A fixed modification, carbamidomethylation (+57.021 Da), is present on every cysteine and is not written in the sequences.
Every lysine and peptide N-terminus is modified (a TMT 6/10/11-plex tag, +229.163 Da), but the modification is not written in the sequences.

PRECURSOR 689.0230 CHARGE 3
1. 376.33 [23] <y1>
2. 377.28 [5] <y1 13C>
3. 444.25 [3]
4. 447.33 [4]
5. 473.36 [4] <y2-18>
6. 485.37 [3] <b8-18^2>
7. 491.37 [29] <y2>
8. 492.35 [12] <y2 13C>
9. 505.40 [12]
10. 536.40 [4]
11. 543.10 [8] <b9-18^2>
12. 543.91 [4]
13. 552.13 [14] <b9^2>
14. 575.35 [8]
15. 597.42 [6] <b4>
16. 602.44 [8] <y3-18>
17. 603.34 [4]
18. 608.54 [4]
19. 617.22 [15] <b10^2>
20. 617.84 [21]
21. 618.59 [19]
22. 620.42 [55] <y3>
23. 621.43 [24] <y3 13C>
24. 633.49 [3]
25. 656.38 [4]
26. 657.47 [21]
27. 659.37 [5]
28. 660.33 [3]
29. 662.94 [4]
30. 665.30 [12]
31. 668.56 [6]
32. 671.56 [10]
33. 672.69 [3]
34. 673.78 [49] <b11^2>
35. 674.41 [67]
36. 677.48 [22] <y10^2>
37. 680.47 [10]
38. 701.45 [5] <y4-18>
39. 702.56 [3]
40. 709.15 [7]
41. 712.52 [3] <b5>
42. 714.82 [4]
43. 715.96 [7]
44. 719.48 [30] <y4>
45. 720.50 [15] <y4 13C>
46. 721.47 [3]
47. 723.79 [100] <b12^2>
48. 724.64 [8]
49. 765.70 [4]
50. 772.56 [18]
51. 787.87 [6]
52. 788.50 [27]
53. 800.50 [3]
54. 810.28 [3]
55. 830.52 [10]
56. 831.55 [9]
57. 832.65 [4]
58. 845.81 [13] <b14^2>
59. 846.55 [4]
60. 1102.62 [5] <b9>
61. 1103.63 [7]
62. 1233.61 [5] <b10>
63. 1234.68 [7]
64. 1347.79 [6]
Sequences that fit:
* GPNVDSSTDMLVEDK: 99%
Modified residues: only the fixed ones; Molecular formula: C81[13C]8H147N19[15N]2O32S; Mass error: +1.0 ppm; Bonds covered: 8 of 14; Protein's organism: Homo sapiens; Residues whose order the peaks leave open: G1-V4, S6-D9

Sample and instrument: Sample origin: Homo sapiens. Enzymatic digestion was performed using trypsin. Tandem mass spectra were obtained on Orbitrap Fusion Lumos by means of CID fragmentation. Fragment m/z values are accurate only to about 0.5.